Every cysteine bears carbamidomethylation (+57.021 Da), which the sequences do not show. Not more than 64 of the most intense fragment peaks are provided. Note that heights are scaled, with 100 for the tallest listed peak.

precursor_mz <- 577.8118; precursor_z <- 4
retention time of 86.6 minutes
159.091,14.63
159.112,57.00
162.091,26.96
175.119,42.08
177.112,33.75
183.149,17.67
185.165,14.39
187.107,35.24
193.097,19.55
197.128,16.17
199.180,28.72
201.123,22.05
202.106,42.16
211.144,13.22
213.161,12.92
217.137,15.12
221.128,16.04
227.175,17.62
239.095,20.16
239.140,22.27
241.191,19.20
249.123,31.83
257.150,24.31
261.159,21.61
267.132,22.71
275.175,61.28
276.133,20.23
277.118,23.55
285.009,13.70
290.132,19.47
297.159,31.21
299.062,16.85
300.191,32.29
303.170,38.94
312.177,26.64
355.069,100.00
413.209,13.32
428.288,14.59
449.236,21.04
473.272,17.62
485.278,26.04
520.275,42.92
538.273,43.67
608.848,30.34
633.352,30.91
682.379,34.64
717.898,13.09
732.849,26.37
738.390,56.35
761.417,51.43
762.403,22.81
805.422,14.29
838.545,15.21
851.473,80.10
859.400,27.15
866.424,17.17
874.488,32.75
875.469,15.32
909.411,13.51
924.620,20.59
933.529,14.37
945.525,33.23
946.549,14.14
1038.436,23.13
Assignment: SVLIMDGASAFGTIAIQLAHHR
Confidence: 99%
Modifications: none | Molecular formula: C102H166N30O29S | Calculated mass: 2307.2158 Da | Precursor error: +1.0 ppm | Explained intensity: 30% | Bond coverage: 13 of 21 | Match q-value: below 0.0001 | Source protein: Quinone oxidoreductase-like protein 1 (Cryzl1, Q921W4) | Protein positions: 147-168 | Order not fixed by the main ion series: S1-V2, I4-S9, G12-I14
Peak assignments: a2 = 159.112, y6 = 761.417, y4 = 520.275, y1 = 175.119, b2 = 187.107, y12^2 = 682.379, y8 = 945.525, y7 = 874.488, b3 = 300.191, y5 = 633.352, y11^2 = 608.848, y2 = 312.177, y3 = 449.236, int. AFG = 276.133, y8^2 = 473.272, y13^2 = 717.898

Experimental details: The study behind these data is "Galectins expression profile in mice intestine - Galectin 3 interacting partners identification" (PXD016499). The material is from Mus musculus. Experimental condition: strain: C57BL/6; material: jejunum enterocytes. The protease here was trypsin. These are HCD spectra.